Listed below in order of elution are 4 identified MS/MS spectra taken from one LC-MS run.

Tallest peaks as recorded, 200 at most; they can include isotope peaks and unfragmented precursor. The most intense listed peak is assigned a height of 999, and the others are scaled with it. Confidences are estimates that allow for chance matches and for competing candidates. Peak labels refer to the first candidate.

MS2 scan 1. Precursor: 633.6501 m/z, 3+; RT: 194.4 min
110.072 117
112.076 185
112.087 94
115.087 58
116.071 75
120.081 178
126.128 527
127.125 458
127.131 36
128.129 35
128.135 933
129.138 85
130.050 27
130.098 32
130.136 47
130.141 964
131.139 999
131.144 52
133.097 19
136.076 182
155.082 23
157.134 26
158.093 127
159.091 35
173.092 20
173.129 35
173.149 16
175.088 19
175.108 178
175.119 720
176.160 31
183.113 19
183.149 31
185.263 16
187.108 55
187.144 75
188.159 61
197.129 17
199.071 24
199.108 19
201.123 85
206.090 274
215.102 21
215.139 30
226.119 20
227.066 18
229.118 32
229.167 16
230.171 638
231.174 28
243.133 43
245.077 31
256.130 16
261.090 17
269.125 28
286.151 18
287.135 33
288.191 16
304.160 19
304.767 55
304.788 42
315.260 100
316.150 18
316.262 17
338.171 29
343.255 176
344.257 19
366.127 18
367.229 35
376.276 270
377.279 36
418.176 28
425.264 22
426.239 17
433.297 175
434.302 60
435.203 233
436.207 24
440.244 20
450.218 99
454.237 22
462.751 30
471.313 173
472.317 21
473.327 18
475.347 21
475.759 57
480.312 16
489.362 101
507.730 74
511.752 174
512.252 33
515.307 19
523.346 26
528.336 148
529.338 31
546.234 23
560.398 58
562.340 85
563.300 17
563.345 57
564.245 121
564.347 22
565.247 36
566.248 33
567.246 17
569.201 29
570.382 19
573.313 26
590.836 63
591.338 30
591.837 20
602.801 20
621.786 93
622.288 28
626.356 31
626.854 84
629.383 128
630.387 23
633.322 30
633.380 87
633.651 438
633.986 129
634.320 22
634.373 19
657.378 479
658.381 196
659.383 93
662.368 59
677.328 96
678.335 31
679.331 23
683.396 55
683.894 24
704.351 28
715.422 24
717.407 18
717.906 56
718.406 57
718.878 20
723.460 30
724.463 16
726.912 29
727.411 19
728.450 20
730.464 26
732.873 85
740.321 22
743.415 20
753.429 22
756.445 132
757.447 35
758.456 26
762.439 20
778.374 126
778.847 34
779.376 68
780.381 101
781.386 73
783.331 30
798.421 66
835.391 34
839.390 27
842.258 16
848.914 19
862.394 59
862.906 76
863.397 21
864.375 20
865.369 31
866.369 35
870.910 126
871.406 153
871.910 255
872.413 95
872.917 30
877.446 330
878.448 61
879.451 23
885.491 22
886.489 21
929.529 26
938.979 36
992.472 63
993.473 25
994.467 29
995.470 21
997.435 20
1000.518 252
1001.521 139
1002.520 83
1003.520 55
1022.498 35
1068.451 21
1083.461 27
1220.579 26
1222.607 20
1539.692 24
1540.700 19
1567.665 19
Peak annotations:
112.087 → imm(R-NH3)
126.128 → reporter ion
127.125 → reporter ion
127.131 → reporter ion
128.129 → reporter ion
128.135 → reporter ion
129.138 → reporter ion
130.136 → reporter ion
130.141 → reporter ion
131.139 → reporter ion
131.144 → reporter ion
158.093 → y1-NH3
175.119 → y1
230.171 → cleaved tag
231.174 → cleaved tag iso1
286.151 → y2-H2O
287.135 → y2-NH3
304.160 → y2
315.260 → a1
316.262 → a1 iso1
343.255 → b1
344.257 → b1 iso1
366.127 → VED[+21.9819] internal
418.176 → y3-NH3
435.203 → y3
436.207 → y3 iso1
471.313 → b2
472.317 → b2 iso1
507.730 → y8(2+)
528.336 → b3
529.338 → b3 iso1
546.234 → y4-H2O
564.245 → y4
565.247 → y4 iso1
621.786 → y10(2+)
622.288 → y10(2+) iso1
629.383 → a4
630.387 → a4 iso1
633.651 → precursor(3+)
633.986 → precursor(3+) iso1
634.320 → precursor(3+) iso2
657.378 → b4
658.381 → b4 iso1
659.383 → b4 iso2
677.328 → y5
678.335 → y5 iso1
728.450 → a5
756.445 → b5
757.447 → b5 iso1
758.456 → b5 iso2
778.374 → y6
778.847 → y13(2+)
779.376 → y6 iso1
877.446 → y7
878.448 → y7 iso1
879.451 → y7 iso2
885.491 → b6
886.489 → b6 iso1
997.435 → y8-NH3
1022.498 → b7
1222.607 → b9
Best candidate: [+229.1629]-LQGEVEDVTIEMER, carrying a sodium ion in place of a proton (+21.982 Da) at an undetermined site 90%

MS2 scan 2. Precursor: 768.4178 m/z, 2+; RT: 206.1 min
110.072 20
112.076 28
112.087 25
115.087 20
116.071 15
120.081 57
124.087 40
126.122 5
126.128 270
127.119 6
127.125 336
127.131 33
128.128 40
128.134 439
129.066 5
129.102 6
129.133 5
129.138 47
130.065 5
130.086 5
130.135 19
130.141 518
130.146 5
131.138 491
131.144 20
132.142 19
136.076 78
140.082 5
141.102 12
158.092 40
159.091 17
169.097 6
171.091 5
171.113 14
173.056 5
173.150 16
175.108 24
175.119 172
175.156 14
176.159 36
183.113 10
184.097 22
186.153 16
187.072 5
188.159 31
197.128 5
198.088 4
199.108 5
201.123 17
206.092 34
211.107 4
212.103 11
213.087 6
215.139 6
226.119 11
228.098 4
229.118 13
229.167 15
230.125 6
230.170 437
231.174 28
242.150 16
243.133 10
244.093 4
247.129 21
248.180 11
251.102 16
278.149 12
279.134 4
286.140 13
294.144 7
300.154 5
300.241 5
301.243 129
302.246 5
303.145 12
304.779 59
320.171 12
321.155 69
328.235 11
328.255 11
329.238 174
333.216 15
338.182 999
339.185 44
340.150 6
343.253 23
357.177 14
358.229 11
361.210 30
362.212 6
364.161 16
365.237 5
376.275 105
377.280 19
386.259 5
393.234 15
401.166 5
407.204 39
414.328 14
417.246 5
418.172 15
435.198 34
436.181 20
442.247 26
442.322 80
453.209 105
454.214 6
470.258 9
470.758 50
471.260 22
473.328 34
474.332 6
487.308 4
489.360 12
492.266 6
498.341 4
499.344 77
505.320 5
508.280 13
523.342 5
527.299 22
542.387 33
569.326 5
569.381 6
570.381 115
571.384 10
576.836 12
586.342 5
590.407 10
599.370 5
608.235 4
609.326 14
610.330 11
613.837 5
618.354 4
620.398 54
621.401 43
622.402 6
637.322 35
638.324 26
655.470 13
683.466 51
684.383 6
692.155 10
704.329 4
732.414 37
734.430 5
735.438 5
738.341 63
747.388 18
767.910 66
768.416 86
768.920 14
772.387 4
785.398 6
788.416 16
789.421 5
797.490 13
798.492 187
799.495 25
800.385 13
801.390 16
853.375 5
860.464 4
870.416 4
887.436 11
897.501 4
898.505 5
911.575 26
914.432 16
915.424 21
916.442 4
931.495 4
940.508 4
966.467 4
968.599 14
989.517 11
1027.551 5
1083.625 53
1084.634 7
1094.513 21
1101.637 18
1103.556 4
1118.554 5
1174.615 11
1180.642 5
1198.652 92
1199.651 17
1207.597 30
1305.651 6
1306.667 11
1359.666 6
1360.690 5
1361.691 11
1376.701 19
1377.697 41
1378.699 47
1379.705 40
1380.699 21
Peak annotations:
112.087 → imm(R-NH3)
126.122 → reporter ion
126.128 → reporter ion
127.119 → reporter ion
127.125 → reporter ion
127.131 → reporter ion
128.128 → reporter ion
128.134 → reporter ion
129.066 → GA internal
129.133 → reporter ion
129.138 → reporter ion
130.135 → reporter ion
130.141 → reporter ion
130.146 → reporter ion
131.138 → reporter ion
131.144 → reporter ion
132.142 → reporter ion iso1
136.076 → imm(Y)
158.092 → y1-NH3
171.113 → LG internal
173.056 → GD internal
175.119 → y1
201.123 → LD-CO internal
229.118 → LD internal
230.170 → cleaved tag
231.174 → cleaved tag iso1
242.150 → LGA internal
286.140 → DLG internal
300.154 → ALD internal
301.243 → a1
302.246 → a1 iso1
320.171 → y2-H2O
321.155 → y2-NH3
329.238 → b1
338.182 → y2
339.185 → y2 iso1
357.177 → GALD internal
401.166 → DLGD internal
414.328 → a2
435.198 → y3-H2O
436.181 → y3-NH3
442.322 → b2
453.209 → y3
454.214 → y3 iso1
499.344 → b3
542.387 → a4
570.381 → b4
571.384 → b4 iso1
608.235 → y5-NH3
655.470 → a5
683.466 → b5
738.341 → y6
768.416 → precursor(2+)
768.920 → precursor(2+) iso1
798.492 → b6
799.495 → b6 iso1
853.375 → y7
911.575 → b7
968.599 → b8
1083.625 → b9
1084.634 → b9 iso1
1094.513 → y10
1180.642 → b10-H2O
1198.652 → b10
1199.651 → b10 iso1
1207.597 → y11
Best candidate: [+229.1629]-VLGALDLGDN[+0.9840]YR 99%

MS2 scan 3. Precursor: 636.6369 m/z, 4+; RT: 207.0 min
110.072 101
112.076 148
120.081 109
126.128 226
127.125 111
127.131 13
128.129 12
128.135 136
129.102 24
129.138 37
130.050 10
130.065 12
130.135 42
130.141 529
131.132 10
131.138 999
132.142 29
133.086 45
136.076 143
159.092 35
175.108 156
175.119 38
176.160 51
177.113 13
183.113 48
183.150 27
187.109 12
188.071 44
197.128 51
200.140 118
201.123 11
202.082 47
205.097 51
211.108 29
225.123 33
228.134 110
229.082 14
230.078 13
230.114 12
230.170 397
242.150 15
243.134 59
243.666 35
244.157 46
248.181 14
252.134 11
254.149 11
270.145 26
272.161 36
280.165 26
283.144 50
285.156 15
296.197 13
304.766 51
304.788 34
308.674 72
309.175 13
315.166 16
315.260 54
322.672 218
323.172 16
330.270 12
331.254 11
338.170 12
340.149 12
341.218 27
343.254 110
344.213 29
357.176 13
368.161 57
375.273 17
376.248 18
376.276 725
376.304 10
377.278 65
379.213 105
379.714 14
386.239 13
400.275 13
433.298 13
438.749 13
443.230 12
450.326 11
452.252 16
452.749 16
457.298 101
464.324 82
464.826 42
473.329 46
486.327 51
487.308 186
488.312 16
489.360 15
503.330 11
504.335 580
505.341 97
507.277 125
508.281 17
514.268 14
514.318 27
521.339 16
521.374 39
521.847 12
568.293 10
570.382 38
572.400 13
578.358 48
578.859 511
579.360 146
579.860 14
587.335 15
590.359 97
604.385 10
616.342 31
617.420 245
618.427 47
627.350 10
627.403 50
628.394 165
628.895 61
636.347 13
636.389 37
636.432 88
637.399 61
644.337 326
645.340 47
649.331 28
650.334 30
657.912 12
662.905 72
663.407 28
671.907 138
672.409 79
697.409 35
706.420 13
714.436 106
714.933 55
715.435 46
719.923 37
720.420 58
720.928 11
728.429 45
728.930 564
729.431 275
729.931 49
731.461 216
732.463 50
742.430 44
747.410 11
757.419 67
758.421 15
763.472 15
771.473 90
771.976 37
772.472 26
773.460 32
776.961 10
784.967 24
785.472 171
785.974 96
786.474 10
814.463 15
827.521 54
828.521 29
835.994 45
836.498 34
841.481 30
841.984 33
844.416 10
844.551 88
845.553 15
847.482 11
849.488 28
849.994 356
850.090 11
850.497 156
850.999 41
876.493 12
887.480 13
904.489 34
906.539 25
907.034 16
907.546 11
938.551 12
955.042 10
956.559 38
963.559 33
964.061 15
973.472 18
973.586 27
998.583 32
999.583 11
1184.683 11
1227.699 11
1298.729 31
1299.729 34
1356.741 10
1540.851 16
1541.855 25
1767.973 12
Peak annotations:
126.128 → reporter ion
127.125 → reporter ion
127.131 → reporter ion
128.129 → reporter ion
128.135 → reporter ion
129.138 → reporter ion
130.135 → reporter ion
130.141 → reporter ion
131.132 → reporter ion
131.138 → reporter ion
132.142 → reporter ion iso1
187.109 → VS internal
200.140 → NL-CO internal
202.082 → SN internal
225.123 → LE-H2O internal
228.134 → NL internal
230.078 → ND internal
230.170 → cleaved tag
242.150 → LQ internal
243.134 → LE internal
244.157 → y2-NH3(2+)
315.166 → SNL internal
315.260 → a1
341.218 → LNL internal
343.254 → b1
357.176 → NLE internal
376.276 → y1
377.278 → y1 iso1
400.275 → b2
457.298 → b3
464.324 → b5(2+)
464.826 → b5(2+) iso1
486.327 → y2-H2O
487.308 → y2-NH3
488.312 → y2-NH3 iso1
504.335 → y2
505.341 → y2 iso1
570.382 → b4
578.859 → b7(2+)
579.360 → b7(2+) iso1
579.860 → b7(2+) iso2
587.335 → K[+229.1629]ND internal
617.420 → y3
618.427 → y3 iso1
628.394 → b8(2+)
628.895 → b8(2+) iso1
636.389 → precursor(4+)
662.905 → b9-H2O(2+)
663.407 → b9-H2O(2+) iso1
671.907 → b9(2+)
672.409 → b9(2+) iso1
714.436 → y4-NH3
715.435 → y4-NH3 iso1
719.923 → b10-H2O(2+)
720.420 → b10-NH3(2+)
728.930 → b10(2+)
729.431 → b10(2+) iso1
729.931 → b10(2+) iso2
731.461 → y4
732.463 → y4 iso1
776.961 → b11-NH3(2+)
785.472 → b11(2+)
785.974 → b11(2+) iso1
786.474 → b11(2+) iso2
827.521 → y5-NH3
828.521 → y5-NH3 iso1
841.481 → b12-NH3(2+)
841.984 → b12-NH3(2+) iso1
844.551 → y5
845.553 → y5 iso1
849.994 → b12(2+)
850.497 → b12(2+) iso1
850.999 → b12(2+) iso2
906.539 → b13(2+)
907.034 → b13(2+) iso1
955.042 → b14-NH3(2+)
956.559 → y6-NH3
963.559 → b14(2+)
964.061 → b14(2+) iso1
973.586 → y6
Best candidate: [+229.1629]-IGGLK[+229.1629]NDVSNLELNLQK[+229.1629] at M+1 99%

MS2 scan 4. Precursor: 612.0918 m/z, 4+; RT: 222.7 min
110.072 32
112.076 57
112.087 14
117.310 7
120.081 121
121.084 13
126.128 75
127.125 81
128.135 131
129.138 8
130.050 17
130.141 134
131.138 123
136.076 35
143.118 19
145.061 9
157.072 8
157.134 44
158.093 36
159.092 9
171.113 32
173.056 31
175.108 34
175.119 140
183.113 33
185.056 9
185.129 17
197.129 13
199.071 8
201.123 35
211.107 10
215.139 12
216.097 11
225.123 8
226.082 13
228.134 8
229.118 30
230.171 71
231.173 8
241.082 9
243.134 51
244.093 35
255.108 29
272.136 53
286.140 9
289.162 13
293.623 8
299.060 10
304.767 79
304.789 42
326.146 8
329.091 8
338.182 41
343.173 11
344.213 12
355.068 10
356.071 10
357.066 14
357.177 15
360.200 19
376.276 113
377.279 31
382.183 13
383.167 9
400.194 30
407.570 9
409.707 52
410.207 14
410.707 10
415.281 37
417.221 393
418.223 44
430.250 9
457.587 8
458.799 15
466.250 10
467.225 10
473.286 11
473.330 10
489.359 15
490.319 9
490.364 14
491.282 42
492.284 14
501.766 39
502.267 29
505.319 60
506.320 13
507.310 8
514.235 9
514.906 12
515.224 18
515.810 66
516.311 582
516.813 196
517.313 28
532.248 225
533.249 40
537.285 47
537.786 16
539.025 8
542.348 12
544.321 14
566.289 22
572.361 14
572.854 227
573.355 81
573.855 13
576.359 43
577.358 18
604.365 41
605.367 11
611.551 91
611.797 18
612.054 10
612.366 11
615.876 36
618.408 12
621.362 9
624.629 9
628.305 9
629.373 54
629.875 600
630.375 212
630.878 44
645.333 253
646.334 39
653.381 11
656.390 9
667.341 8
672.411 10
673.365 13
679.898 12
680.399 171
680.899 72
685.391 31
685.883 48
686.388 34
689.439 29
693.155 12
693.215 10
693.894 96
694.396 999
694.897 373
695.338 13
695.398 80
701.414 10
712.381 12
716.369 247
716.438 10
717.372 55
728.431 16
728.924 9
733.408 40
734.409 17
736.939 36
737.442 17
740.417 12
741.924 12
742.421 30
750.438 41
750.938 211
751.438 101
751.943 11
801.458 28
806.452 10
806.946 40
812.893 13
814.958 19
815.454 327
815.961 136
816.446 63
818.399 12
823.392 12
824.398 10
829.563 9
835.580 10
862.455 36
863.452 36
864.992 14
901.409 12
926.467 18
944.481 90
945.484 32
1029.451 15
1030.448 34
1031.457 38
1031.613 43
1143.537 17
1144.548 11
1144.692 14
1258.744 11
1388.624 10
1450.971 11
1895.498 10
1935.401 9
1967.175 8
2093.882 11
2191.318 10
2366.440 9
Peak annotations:
112.087 → imm(R-NH3)
126.128 → reporter ion
127.125 → reporter ion
128.135 → reporter ion
129.138 → reporter ion
130.141 → reporter ion
131.138 → reporter ion
143.118 → VA-CO internal
145.061 → DG-CO internal
157.134 → AL-CO internal
158.093 → y1-NH3
171.113 → VA internal
173.056 → DG internal
175.119 → y1
185.129 → AL internal
201.123 → DI-CO internal
215.139 → LE-CO internal
216.097 → NE-CO internal
225.123 → LE-H2O internal
226.082 → NE-H2O internal
228.134 → IN internal
229.118 → DI internal
230.171 → cleaved tag
231.173 → cleaved tag iso1
243.134 → LE internal
244.093 → NE internal
272.136 → y2-NH3
286.140 → LDG internal
289.162 → y2
343.173 → y3-NH3
357.177 → INE internal
360.200 → y3
400.194 → y4-NH3
415.281 → b3(2+)
417.221 → y4
418.223 → y4 iso1
458.799 → b4(2+)
507.310 → b5-H2O(2+)
514.235 → y5-H2O
515.224 → y5-NH3
516.311 → b5(2+)
516.813 → b5(2+) iso1
517.313 → b5(2+) iso2
532.248 → y5
533.249 → y5 iso1
572.854 → b6(2+)
573.355 → b6(2+) iso1
573.855 → b6(2+) iso2
621.362 → b7-NH3(2+)
628.305 → y6-NH3
629.875 → b7(2+)
630.375 → b7(2+) iso1
630.878 → b7(2+) iso2
645.333 → y6
646.334 → y6 iso1
685.391 → b8-H2O(2+)
685.883 → b8-NH3(2+)
686.388 → b8-NH3(2+) iso1
694.396 → b8(2+)
694.897 → b8(2+) iso1
695.398 → b8(2+) iso2
716.369 → y7
717.372 → y7 iso1
742.421 → b9-NH3(2+)
750.938 → b9(2+)
751.438 → b9(2+) iso1
751.943 → b9(2+) iso2
806.452 → b10-H2O(2+)
806.946 → b10-NH3(2+)
815.454 → b10(2+)
815.961 → b10(2+) iso1
829.563 → b3
864.992 → b11(2+)
926.467 → y9-H2O
944.481 → y9
945.484 → y9 iso1
1031.613 → b5
1144.692 → b6
1258.744 → b7
Best candidate: [+229.1629]-K[+229.1629]LESDINELEVALDGANR at M+1 99%

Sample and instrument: The biological material was derived from Platynereis dumerilii. Sample conditions: material: head; time: immature; mixed in run: new moon and free-running full moon, immature heads. Digestion: trypsin. Instrument: Q Exactive (fragmentation by HCD).